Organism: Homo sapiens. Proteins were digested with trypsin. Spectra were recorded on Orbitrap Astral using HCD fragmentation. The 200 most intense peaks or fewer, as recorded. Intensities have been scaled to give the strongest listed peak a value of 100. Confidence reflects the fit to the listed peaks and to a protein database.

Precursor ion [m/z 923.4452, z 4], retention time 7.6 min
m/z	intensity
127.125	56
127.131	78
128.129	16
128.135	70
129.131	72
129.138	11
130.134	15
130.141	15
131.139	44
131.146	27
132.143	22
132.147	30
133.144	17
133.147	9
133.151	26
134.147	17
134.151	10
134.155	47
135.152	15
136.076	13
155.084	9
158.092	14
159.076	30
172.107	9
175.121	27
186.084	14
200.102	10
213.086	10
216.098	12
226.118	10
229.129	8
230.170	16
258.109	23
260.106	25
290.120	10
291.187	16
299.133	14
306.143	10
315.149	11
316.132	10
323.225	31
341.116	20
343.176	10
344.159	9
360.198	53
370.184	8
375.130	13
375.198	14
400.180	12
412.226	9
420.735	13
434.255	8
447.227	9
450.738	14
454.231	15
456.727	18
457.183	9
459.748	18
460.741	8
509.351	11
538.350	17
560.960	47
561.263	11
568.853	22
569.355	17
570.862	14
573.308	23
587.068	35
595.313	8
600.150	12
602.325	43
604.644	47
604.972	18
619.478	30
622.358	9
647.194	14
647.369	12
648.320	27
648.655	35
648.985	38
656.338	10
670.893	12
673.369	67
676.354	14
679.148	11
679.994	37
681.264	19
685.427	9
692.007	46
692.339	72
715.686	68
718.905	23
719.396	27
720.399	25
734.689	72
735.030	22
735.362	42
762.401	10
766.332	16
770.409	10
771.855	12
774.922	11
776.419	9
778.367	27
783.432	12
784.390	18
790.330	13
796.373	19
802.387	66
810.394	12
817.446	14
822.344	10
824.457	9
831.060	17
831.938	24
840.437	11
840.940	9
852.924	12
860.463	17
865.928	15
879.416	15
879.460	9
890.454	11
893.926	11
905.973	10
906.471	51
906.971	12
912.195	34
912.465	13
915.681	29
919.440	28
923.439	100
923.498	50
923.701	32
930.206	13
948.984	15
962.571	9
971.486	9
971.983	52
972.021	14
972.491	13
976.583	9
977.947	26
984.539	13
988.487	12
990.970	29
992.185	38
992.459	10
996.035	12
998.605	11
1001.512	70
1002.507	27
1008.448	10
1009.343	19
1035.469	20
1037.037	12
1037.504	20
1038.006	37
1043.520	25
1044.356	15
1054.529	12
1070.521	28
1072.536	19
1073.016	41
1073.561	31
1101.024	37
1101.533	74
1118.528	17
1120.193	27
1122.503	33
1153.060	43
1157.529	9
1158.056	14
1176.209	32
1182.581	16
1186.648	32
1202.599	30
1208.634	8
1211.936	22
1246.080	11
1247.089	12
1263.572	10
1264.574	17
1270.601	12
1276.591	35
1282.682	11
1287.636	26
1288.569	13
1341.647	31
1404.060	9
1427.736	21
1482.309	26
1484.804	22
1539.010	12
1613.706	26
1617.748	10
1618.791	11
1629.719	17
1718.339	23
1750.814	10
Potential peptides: {"[+304.2071]-RK[+304.2071]QDDADQDMMMAGMASQAAQEAEINAR": 0.99}
Elemental formula: C136[13C]14H250N42[15N]4O53S4
Calculated mass: 3689.7515 Da
Precursor mass error: +0.0 ppm
Explained intensity: 50%
Bonds covered: 18 of 27
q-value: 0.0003
Protein: Laminin subunit gamma-1 (LAMC1, P11047)
Location: 1477-1504
Protein's organism: Homo sapiens
Assignments: tag reporter (127.125) | tag reporter (127.131) | tag reporter (128.129) | tag reporter (128.135) | tag reporter (129.131) | tag reporter (129.138) | tag reporter (130.134) | tag reporter (130.141) | tag reporter (131.139) | tag reporter (131.146) | tag reporter (132.143) | tag reporter (132.147) | tag reporter (133.144) | tag reporter (133.147) | tag reporter (133.151) | tag reporter (134.147) | tag reporter (134.151) | tag reporter (134.155) | tag reporter (135.152) | y(1)-NH3 (158.092) | y(1) (175.121) | y(2)-NH3 (229.129) | int(MAG) (260.106) | y(3)-NH3 (343.176) | y(3) (360.198) | int(QDM) (375.130) | int(AAQE) (400.180) | y(8)-H2O^2+ (456.727) | b(9)^3+ (560.960) | b(4)^2+ (568.853) | b(4)^2+ isotope (569.355) | y(5) (602.325) | b(10)^3+ (604.644) | b(11)^3+ (648.320) | b(11)^3+ isotope (648.655) | b(11)^3+ 2nd isotope (648.985) | y(6)-NH3 (656.338) | y(6) (673.369) | b(12)^3+ (692.007) | b(12)^3+ isotope (692.339) | b(13)^3+ (715.686) | b(7)^2+ (719.396) | b(14)^3+ (734.689) | b(14)^3+ isotope (735.030) | b(14)^3+ 2nd isotope (735.362) | b(8)-NH3^2+ (774.922) | b(15)^3+ (778.367) | b(8)^2+ (783.432) | y(7)-H2O (784.390) | b(17)^3+ (831.060) | b(9)-H2O^2+ (831.938) | b(10)^2+ (906.471) | b(10)^2+ isotope (906.971) | y(8)-H2O (912.465) | parent^4+ (923.439) | b(11)^2+ (971.983) | b(11)^2+ isotope (972.491) | y(9) (1001.512) | y(9) isotope (1002.507) | b(12)^2+ (1037.504) | b(12)^2+ isotope (1038.006) | y(10)-H2O (1054.529) | y(10) (1072.536) | b(13)^2+ (1073.016) | b(14)^2+ (1101.533) | b(15)-H2O^2+ (1158.056) | y(11)-H2O (1182.581) | b(17)^2+ (1246.080) | y(12)-NH3 (1270.601) | y(12) (1287.636) | y(13)-NH3 (1341.647) | y(16) (1617.748)